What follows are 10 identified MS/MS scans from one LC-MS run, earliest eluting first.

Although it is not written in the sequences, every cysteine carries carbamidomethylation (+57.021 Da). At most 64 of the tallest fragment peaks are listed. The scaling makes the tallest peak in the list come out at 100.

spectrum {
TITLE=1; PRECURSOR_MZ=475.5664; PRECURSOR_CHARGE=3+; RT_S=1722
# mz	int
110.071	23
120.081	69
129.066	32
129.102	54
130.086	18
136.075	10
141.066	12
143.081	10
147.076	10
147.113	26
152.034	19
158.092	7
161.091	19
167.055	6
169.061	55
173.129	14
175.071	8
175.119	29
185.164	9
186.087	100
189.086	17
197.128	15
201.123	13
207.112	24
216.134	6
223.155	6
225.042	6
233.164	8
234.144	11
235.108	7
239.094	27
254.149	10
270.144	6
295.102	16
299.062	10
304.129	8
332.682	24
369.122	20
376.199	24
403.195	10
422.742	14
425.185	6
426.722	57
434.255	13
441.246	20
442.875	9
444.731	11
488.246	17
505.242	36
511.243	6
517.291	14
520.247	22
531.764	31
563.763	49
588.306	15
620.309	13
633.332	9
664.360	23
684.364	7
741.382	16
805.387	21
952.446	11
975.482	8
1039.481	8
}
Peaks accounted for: imm. F 120.081 | y1-H2O 129.102 | y1-NH3 130.086 | y1 147.113 | a2 158.092 | b2-NH3 169.061 | b2 186.087 | y8^2+ 403.195 | y5-CH4SO 441.246 | y10-CH4SO^2+ 488.246 | y5 505.242 | y10-H2O^2+ 511.243 | y10^2+ 520.247 | y11-CH4SO^2+ 531.764 | y11^2+ 563.763 | b6 620.309 | y6 633.332 | y7-CH4SO 684.364 | y8 805.387 | y9 952.446 | y10-CH4SO 975.482 | y10 1039.481
Ranked matches: {"GQISSFGDKPGGM(+15.99)K": "secure, 99%"}
Theoretical neutral mass: 1423.6766 Da
Error: +0.6 ppm
Protein's organism: Marchantia polymorpha

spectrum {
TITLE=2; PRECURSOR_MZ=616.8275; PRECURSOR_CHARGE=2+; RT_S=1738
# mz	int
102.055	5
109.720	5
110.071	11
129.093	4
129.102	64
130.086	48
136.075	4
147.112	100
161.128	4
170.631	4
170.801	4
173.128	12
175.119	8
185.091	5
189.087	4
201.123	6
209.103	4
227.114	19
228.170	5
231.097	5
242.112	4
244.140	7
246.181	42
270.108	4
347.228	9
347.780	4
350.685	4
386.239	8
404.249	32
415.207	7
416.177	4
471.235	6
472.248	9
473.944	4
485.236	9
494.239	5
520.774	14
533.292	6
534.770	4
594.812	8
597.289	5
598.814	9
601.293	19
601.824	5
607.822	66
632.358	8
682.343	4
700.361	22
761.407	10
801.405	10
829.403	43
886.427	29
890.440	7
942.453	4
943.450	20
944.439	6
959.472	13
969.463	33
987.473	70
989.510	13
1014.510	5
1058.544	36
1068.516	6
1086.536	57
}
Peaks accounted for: imm. E 102.055 | y1-H2O 129.102 | y1-NH3 130.086 | y1 147.112 | int TV-CO 173.128 | int TV 201.123 | b2-NH3 227.114 | y2-H2O 228.170 | b2 244.140 | y2 246.181 | y3 347.228 | b6^2+ 350.685 | y4-H2O 386.239 | y4 404.249 | b7^2+ 415.207 | b4 472.248 | b9-H2O^2+ 485.236 | b9^2+ 494.239 | y5 533.292 | b10-H2O^2+ 534.770 | b5 601.293 | parent-H2O^2+ 607.822 | y6 632.358 | b6 700.361 | y7 761.407 | a7 801.405 | b7 829.403 | b8 886.427 | y8 890.440 | a9 959.472 | b9-H2O 969.463 | b9 987.473 | y9 989.510 | a10 1058.544 | b10 1086.536
Ranked matches: {"SRVEEVEGTVK": "secure, 99%"}
Theoretical neutral mass: 1231.6408 Da
Error: -0.3 ppm
Protein's organism: Marchantia polymorpha

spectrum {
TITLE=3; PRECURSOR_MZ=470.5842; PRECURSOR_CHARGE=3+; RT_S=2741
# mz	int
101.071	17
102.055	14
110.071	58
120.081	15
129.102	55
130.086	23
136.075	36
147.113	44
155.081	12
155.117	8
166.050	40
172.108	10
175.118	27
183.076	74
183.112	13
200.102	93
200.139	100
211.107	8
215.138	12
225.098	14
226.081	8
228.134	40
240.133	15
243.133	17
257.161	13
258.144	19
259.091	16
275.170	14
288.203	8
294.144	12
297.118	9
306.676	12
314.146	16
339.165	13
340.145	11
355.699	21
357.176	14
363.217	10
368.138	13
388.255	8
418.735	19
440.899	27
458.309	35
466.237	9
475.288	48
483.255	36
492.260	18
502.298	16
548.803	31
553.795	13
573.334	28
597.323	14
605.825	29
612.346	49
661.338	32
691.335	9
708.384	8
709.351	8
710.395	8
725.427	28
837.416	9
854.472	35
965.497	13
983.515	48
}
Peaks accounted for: imm. Q 101.071 | imm. E 102.055 | imm. H 110.071 | y1-H2O 129.102 | y1-NH3 130.086 | y1 147.113 | a2 172.108 | b2-NH3 183.076 | b2 200.102 | int NL-CO 200.139 | int LE-CO 215.138 | int HS 225.098 | int NL 228.134 | int LE 243.133 | y2-H2O 257.161 | y2-NH3 258.144 | int EE 259.091 | y2 275.170 | b3-NH3 297.118 | y5^2+ 306.676 | b3 314.146 | int NLE-H2O 339.165 | int NLE 357.176 | y6^2+ 363.217 | y3 388.255 | y7-H2O^2+ 418.735 | int HSLQ 466.237 | y4 475.288 | y8-H2O^2+ 483.255 | y8^2+ 492.260 | y9^2+ 548.803 | y10^2+ 605.825 | y5 612.346 | y11-NH3^2+ 661.338 | y6 725.427 | y7 854.472 | y8-H2O 965.497 | y8 983.515
Ranked matches: {"AQNLEELHSLQK": "secure, 99%"}
Theoretical neutral mass: 1408.7310 Da
Error: -0.2 ppm
Protein's organism: Marchantia polymorpha

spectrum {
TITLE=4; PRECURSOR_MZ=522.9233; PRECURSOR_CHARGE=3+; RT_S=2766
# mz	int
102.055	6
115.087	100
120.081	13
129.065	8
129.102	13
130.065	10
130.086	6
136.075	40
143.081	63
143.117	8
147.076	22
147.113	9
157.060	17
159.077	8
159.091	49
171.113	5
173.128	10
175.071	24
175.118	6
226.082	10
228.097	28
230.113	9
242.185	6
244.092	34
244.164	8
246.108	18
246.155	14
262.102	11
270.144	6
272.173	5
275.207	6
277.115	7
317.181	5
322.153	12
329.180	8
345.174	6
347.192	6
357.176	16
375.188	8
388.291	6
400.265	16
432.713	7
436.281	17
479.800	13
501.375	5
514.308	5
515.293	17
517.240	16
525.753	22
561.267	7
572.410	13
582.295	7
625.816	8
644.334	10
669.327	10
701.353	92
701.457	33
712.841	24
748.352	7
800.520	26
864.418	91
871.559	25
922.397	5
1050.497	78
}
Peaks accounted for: imm. E 102.055 | a2 115.087 | y1-H2O 129.102 | y1-NH3 130.086 | imm. Y 136.075 | b2 143.081 | y1 147.113 | int AS 159.077 | imm. W 159.091 | b3 230.113 | int SSS-H2O 244.092 | y2 244.164 | int SSS 262.102 | int SSSI 375.188 | y3 400.265 | y7^2+ 432.713 | y4 515.293 | y8^2+ 525.753 | y9^2+ 582.295 | y10^2+ 625.816 | y5 644.334 | y11^2+ 669.327 | y6 701.353 | y12^2+ 712.841 | y7 864.418 | y8 1050.497
Ranked matches: {"AASSSIWYGEDRPK": "secure, 99%"}
Theoretical neutral mass: 1565.7474 Da
Error: +0.4 ppm
Another precursor seems to contribute: SSAVEAILKK (2+), giving b2 175.071 | b3 246.108 | y2 275.207 | b4 345.174 | y3 388.291 | y4 501.375 | y5 572.410 | y6 701.457 | y7 800.520 | y8 871.559

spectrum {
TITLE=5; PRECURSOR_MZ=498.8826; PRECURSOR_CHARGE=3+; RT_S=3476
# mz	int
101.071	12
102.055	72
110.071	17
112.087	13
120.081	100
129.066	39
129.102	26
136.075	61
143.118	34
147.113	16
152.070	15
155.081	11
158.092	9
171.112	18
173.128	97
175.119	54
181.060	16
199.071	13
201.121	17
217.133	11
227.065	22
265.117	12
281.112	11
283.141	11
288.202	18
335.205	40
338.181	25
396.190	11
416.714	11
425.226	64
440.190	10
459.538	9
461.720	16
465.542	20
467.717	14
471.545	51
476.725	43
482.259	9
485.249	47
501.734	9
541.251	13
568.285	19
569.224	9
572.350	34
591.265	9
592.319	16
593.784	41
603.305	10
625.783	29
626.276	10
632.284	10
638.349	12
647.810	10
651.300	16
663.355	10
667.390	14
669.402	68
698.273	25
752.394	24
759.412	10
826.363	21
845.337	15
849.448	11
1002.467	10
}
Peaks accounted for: a1 102.055 | imm. R-NH3 112.087 | imm. F 120.081 | imm. Y 136.075 | y1-NH3 158.092 | y1 175.119 | b2-H2O 227.065 | y2 338.181 | y3 485.249 | y4-CH4SO 568.285 | b5-H2O 569.224 | y9-CH4SO^2+ 593.784 | y9^2+ 625.783 | y4 632.284 | b6-H2O 698.273 | b7-H2O 845.337
Ranked matches: {"EDGEREFM(+15.99)FYR": "secure, 99%"}
Theoretical neutral mass: 1493.6245 Da
Error: +1.0 ppm

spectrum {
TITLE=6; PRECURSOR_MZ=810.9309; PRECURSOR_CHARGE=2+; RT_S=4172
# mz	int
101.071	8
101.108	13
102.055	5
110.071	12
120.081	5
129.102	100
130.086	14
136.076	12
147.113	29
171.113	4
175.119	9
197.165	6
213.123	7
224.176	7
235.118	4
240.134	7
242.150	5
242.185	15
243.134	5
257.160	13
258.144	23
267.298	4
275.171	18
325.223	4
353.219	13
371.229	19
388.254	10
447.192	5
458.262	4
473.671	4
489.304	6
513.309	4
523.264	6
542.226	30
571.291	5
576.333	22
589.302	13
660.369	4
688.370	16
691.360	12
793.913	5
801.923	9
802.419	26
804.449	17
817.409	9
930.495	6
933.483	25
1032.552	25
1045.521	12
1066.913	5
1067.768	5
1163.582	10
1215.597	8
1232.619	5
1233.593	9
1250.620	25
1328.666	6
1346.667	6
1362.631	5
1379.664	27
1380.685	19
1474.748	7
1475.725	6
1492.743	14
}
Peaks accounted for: imm. Q 101.071 | a1 101.108 | imm. E 102.055 | y1-H2O 129.102 | y1-NH3 130.086 | y1 147.113 | b2-H2O 224.176 | int LQ 242.150 | b2 242.185 | int LE 243.134 | y2-H2O 257.160 | y2-NH3 258.144 | y2 275.171 | b3-H2O 353.219 | b3 371.229 | y3 388.254 | int ESMV 447.192 | b4 458.262 | y4 489.304 | b9^2+ 523.264 | b5-H2O 571.291 | y5 576.333 | b5 589.302 | a6 660.369 | b6 688.370 | y6 691.360 | parent-H2O^2+ 801.923 | parent-NH3^2+ 802.419 | y7 804.449 | b7 817.409 | b8 930.495 | y8 933.483 | y9 1032.552 | b9 1045.521 | y10 1163.582 | b11-H2O 1215.597 | y11-H2O 1232.619 | b11 1233.593 | y11 1250.620 | b12-H2O 1328.666 | b12 1346.667 | y12-NH3 1362.631 | y12 1379.664 | b13 1474.748 | y13-NH3 1475.725 | y13 1492.743
Ranked matches: {"KLESMVELDSTLQK": "secure, 99%"}
Theoretical neutral mass: 1619.8440 Da
Error: +2.0 ppm

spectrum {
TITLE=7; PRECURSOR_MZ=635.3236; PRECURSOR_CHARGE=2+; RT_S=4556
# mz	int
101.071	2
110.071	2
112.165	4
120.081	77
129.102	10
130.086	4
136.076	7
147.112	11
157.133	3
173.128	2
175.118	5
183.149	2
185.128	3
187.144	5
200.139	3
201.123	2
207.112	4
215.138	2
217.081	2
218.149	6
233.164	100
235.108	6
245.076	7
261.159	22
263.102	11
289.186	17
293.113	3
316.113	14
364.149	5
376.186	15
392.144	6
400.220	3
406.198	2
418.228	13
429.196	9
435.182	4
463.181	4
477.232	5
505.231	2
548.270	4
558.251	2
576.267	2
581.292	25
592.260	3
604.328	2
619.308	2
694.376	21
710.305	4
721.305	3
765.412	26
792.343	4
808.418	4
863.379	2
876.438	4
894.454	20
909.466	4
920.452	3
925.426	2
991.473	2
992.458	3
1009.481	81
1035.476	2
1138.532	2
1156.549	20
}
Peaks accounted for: imm. F 120.081 | y1-H2O 129.102 | y1-NH3 130.086 | imm. Y 136.076 | y1 147.112 | int AL-CO 157.133 | int AL 185.128 | y2-H2O 200.139 | y2-NH3 201.123 | int DE-CO 217.081 | y2 218.149 | a2 233.164 | int FD-CO 235.108 | int DE 245.076 | b2 261.159 | int FD 263.102 | y3 289.186 | int YE 293.113 | int DEA 316.113 | int YEA 364.149 | b3 376.186 | int FDE 392.144 | y4-H2O 400.220 | int LYE 406.198 | y4 418.228 | int DEAL 429.196 | int FDEA 463.181 | a4 477.232 | b4 505.231 | a5 548.270 | b5-H2O 558.251 | b5 576.267 | y5 581.292 | y6 694.376 | y7 765.412 | y8-H2O 876.438 | y8 894.454 | y9-H2O 991.473 | y9-NH3 992.458 | y9 1009.481 | y10-H2O 1138.532 | y10 1156.549
Ranked matches: {"LFDEALYEAAK": "secure, 99%"}
Theoretical neutral mass: 1268.6289 Da
Error: +3.0 ppm
Protein's organism: Marchantia polymorpha

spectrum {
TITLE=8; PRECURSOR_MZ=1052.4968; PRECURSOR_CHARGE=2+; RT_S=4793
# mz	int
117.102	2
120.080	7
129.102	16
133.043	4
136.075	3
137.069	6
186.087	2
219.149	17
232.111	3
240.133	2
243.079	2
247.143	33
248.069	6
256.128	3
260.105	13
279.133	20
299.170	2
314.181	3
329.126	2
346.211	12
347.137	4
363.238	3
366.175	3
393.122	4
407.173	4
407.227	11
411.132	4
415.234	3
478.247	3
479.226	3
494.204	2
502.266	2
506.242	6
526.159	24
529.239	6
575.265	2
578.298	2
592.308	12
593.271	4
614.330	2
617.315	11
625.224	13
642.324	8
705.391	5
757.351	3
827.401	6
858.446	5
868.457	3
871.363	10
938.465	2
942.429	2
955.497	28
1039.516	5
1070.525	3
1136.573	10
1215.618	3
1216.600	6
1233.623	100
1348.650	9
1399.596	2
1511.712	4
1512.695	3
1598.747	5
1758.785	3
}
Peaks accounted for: imm. F 120.080 | imm. C(cam) 133.043 | imm. Y 136.075 | int GQ 186.087 | a2 219.149 | int VC-CO 232.111 | b2 247.143 | int CS 248.069 | int VC 260.105 | y2 279.133 | int IGQ 299.170 | int GQK 314.181 | int VCS-H2O 329.126 | b3 346.211 | int VCS 347.137 | int PPGN 366.175 | int CSY-H2O 393.122 | y3 407.227 | int CSY 411.132 | a4 478.247 | b4 506.242 | int CSYD 526.159 | int PPGNY 529.239 | b5-H2O 575.265 | y5 592.308 | b5 593.271 | y11^2+ 617.315 | int PPGNYI 642.324 | y6 705.391 | y7 868.457 | b7 871.363 | y9 1039.516 | y10 1136.573 | y11-NH3 1216.600 | y11 1233.623 | y12 1348.650 | b12 1399.596 | y13 1511.712 | y14 1598.747 | y15 1758.785
Ranked matches: {"FVVCSYDPPGNYIGQKPY": "secure, 99%"}
Theoretical neutral mass: 2102.9772 Da
Error: +0.9 ppm
Protein's organism: Marchantia polymorpha

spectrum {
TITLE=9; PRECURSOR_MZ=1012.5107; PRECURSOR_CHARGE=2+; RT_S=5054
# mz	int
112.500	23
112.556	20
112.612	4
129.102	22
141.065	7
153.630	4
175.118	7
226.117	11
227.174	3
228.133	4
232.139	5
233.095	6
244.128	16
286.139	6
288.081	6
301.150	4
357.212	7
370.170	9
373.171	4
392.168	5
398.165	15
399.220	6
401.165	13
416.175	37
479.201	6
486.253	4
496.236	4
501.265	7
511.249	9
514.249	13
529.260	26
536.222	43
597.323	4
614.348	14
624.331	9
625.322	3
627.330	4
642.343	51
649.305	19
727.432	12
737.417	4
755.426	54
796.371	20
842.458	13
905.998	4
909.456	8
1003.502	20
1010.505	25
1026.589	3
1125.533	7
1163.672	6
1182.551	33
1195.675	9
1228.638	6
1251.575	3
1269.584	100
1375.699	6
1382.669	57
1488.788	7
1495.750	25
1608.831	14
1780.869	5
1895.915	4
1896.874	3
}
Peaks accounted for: y1 175.118 | b2-H2O 226.117 | int LL 227.174 | y2 232.139 | b2 244.128 | int GDL 286.139 | int DGD 288.081 | b3 301.150 | int ISGD 373.171 | y3 392.168 | b4-H2O 398.165 | int GDLL 399.220 | int DGDL 401.165 | b4 416.175 | y4 479.201 | a5 501.265 | b5-H2O 511.249 | b5 529.260 | y5 536.222 | a6 614.348 | b6-H2O 624.331 | b6-NH3 625.322 | b6 642.343 | y6 649.305 | a7 727.432 | b7-H2O 737.417 | b7 755.426 | y7 796.371 | b8 842.458 | y8 909.456 | parent-H2O^2+ 1003.502 | y9 1010.505 | y10 1125.533 | y11 1182.551 | b12 1228.638 | y12-H2O 1251.575 | y12 1269.584 | b13 1375.699 | y13 1382.669 | b14 1488.788 | y14 1495.750 | y15 1608.831 | y17 1780.869 | y18 1895.915
Ranked matches: {"KDGDLLISGDTLFIGSCGR": "secure, 99%"}
Theoretical neutral mass: 2023.0044 Da
Error: +1.2 ppm
Protein's organism: Marchantia polymorpha

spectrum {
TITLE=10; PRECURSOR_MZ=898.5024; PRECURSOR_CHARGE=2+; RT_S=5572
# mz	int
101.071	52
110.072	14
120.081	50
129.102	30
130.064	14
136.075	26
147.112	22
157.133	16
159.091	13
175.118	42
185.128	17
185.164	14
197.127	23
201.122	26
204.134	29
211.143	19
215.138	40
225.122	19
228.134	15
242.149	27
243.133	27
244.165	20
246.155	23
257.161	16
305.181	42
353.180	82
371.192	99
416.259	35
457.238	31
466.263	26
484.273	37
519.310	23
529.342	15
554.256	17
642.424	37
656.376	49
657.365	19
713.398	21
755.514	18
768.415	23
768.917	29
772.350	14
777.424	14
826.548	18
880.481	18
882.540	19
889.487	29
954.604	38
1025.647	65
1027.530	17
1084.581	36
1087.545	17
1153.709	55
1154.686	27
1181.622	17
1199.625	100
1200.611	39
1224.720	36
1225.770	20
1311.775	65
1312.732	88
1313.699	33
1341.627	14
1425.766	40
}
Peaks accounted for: imm. Q 101.071 | y1 175.118 | int GGL 228.134 | int GIA 242.149 | y2 246.155 | y4 416.259 | y5 529.342 | b7-H2O 554.256 | y6 642.424 | y7 755.514 | y8 826.548 | parent-H2O^2+ 889.487 | y9 954.604 | y10 1025.647 | y11 1153.709 | y12 1224.720 | y13 1311.775
Ranked matches: {"AEGGGLSAQAQAILLGIAR": "secure, 99%"}
Theoretical neutral mass: 1794.9952 Da
Error: -2.8 ppm
Protein's organism: Marchantia polymorpha
Another precursor seems to contribute: ELQLLDSDLLHTITGK (2+), giving y1 147.112 | y2 204.134 | b2 243.133 | y3 305.181 | b3 371.192 | b4 484.273 | y5 519.310 | y8 882.540 | b9 1027.530 | y11 1199.625

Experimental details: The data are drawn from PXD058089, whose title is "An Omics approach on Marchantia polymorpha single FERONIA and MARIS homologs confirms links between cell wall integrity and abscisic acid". The material is from Marchantia polymorpha. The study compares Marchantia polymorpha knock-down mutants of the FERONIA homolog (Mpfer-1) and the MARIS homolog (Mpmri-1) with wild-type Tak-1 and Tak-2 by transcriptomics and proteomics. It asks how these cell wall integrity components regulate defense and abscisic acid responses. Sample details: run type: fraction series; material: thallus with rhizoids; pooled conditions: Tak-1, Tak-2, Mpfer-1, Mpmri-1; extract: strong cation exchange fractionation; fraction: SCX fraction 8. Protein digestion was performed with trypsin. For these measurements the instrument was Q Exactive Plus and fragmentation was done by HCD.